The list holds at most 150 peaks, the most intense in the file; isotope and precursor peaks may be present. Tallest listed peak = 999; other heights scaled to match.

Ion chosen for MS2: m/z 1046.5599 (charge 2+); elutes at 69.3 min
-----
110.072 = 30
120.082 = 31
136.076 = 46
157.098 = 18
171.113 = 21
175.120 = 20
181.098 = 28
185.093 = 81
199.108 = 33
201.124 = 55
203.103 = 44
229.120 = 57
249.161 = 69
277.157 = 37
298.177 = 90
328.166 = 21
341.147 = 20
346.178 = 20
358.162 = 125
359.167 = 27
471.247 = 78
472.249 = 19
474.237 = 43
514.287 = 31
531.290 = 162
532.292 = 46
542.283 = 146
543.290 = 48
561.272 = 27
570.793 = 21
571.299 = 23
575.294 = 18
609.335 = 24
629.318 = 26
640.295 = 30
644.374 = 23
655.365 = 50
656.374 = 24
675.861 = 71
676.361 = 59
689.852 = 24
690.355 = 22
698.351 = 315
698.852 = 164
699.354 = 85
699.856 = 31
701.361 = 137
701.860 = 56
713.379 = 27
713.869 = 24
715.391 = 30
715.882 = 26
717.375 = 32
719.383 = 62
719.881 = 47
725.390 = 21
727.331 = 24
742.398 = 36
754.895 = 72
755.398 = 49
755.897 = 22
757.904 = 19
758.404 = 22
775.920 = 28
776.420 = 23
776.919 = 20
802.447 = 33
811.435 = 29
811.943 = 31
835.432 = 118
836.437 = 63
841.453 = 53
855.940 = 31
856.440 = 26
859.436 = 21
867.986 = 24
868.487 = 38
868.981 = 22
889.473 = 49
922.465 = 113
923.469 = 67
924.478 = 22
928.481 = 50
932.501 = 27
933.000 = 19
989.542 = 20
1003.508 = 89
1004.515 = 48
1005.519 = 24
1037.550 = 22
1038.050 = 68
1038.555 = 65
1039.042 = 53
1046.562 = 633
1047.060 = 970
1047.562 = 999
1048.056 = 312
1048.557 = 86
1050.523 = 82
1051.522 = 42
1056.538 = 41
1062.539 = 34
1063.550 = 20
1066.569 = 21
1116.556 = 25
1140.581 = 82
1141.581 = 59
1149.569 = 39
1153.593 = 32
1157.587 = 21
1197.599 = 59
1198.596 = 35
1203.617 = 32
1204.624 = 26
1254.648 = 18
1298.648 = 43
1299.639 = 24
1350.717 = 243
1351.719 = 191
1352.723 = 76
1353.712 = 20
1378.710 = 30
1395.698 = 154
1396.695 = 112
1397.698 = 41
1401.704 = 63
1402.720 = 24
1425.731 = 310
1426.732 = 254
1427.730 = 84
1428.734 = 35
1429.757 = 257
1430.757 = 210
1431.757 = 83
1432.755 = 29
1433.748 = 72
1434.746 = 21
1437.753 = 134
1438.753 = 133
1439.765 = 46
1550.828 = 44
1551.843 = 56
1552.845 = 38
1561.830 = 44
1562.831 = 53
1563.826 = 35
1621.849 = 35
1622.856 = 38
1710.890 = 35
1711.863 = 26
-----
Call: DLELALSPIHNSSALPTTGR
Confidence: very high
Modified residues: none
Chemical formula: C90H150N26O31
Theoretical neutral mass: 2091.0960 Da
Error: +4.4 ppm
Cleavages seen: 13 of 19
Source protein: Serine/threonine-protein kinase greatwall (MASTL, Q96GX5)
Order not fixed by the main ion series: D1-L2, P8-I9, S13-A14, P16-G19
Identified fragments:
m/z 110.072: imm. H
m/z 175.120: y1
m/z 201.124: a2
m/z 229.120: b2
m/z 298.177: int(LSP)
m/z 358.162: b3
m/z 359.167: b3 isotope
m/z 471.247: b4
m/z 472.249: b4 isotope
m/z 514.287: a5
m/z 531.290: y5
m/z 532.292: y5 isotope
m/z 542.283: b5
m/z 543.290: b5 isotope
m/z 570.793: y11++
m/z 571.299: y11++ isotope
m/z 644.374: y6
m/z 655.365: b6
m/z 656.374: b6 isotope
m/z 675.861: y13++
m/z 676.361: y13++ isotope
m/z 715.882: b14-H2O++
m/z 719.383: y14++
m/z 719.881: y14++ isotope
m/z 742.398: b7
m/z 775.920: y15++
m/z 776.420: y15++ isotope
m/z 776.919: y15++ 2nd isotope
m/z 802.447: y8
m/z 811.435: y16++
m/z 811.943: y16++ isotope
m/z 867.986: y17++
m/z 868.487: y17++ isotope
m/z 868.981: y17++ 2nd isotope
m/z 889.473: y9
m/z 922.465: b18-NH3++
m/z 932.501: y18++
m/z 933.000: y18++ isotope
m/z 1003.508: y10
m/z 1004.515: y10 isotope
m/z 1005.519: y10 2nd isotope
m/z 1037.550: p-H2O++
m/z 1038.050: p-NH3++
m/z 1038.555: p-NH3++ isotope
m/z 1046.562: p++
m/z 1047.060: p++ isotope
m/z 1047.562: p++ 2nd isotope
m/z 1048.056: p++ 3rd isotope
m/z 1140.581: y11
m/z 1141.581: y11 isotope
m/z 1350.717: y13
m/z 1351.719: y13 isotope
m/z 1352.723: y13 2nd isotope
m/z 1437.753: y14
m/z 1438.753: y14 isotope
m/z 1439.765: y14 2nd isotope
m/z 1550.828: y15
m/z 1551.843: y15 isotope
m/z 1552.845: y15 2nd isotope
m/z 1561.830: b15
m/z 1562.831: b15 isotope
m/z 1563.826: b15 2nd isotope
m/z 1621.849: y16
m/z 1622.856: y16 isotope

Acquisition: Derived from Homo sapiens. Experimental condition: extract: whole proteome; method: triplex SILAC (light/medium/heavy), basic reversed-phase fractionation, Q Exactive; silac mix: light DMSO, medium lenalidomide 1 uM, heavy lenalidomide 10 uM; fraction: 13. Digestion was done with trypsin. Fragmentation technique: HCD.